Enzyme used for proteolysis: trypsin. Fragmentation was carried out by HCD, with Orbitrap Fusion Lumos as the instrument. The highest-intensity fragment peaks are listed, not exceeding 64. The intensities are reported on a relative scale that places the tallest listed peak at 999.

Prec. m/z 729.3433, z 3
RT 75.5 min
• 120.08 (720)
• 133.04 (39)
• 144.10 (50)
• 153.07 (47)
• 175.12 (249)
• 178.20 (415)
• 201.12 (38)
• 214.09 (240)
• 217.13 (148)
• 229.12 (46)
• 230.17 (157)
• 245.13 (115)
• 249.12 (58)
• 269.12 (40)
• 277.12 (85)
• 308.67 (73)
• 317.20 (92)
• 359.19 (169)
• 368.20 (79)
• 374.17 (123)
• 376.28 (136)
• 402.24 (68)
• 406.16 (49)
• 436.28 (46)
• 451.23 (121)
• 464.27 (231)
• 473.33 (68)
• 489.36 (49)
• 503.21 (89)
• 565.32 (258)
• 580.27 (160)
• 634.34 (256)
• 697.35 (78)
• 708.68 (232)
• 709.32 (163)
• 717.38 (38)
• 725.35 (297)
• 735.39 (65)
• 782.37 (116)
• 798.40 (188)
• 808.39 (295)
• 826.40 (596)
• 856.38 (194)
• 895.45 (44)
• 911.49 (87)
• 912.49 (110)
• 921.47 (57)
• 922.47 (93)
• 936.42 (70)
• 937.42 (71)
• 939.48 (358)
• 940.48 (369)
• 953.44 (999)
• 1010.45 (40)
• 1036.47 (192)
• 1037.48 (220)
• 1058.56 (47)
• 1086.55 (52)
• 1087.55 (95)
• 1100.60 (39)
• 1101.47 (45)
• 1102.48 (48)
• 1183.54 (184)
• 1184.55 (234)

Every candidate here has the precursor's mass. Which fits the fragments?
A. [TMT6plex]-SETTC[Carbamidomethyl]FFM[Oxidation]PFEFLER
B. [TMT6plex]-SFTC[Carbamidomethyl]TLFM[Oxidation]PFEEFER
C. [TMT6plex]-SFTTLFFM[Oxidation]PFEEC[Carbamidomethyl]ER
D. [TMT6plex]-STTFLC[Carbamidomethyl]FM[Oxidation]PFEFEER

Best fit: B

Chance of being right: 0.99
Matched peaks: 120.08 (immonium F) | 133.04 (immonium C(cam)) | 175.12 (y1) | 217.13 (internal PF-CO) | 230.17 (tag ion) | 245.13 (internal PF) | 249.12 (internal FT) | 277.12 (internal FE) | 317.20 (b1) | 374.17 (internal PFE) | 406.16 (internal FEE) | 436.28 (a2) | 451.23 (y3) | 464.27 (b2) | 503.21 (internal PFEE) | 565.32 (b3) | 580.27 (y4) | 697.35 (a4) | 709.32 (y5) | 725.35 (b4) | 798.40 (a5) | 808.39 (b5-H2O) | 826.40 (b5) | 856.38 (y6) | 911.49 (a6) | 921.47 (b6-H2O) | 936.42 (y7-NH3) | 937.42 (y7-NH3 iso1) | 939.48 (b6) | 940.48 (b6 iso1) | 953.44 (y7) | 1036.47 (y8-CH4SO) | 1037.48 (y8-CH4SO iso1) | 1058.56 (a7) | 1086.55 (b7) | 1183.54 (y9-CH4SO) | 1184.55 (y9-CH4SO iso1)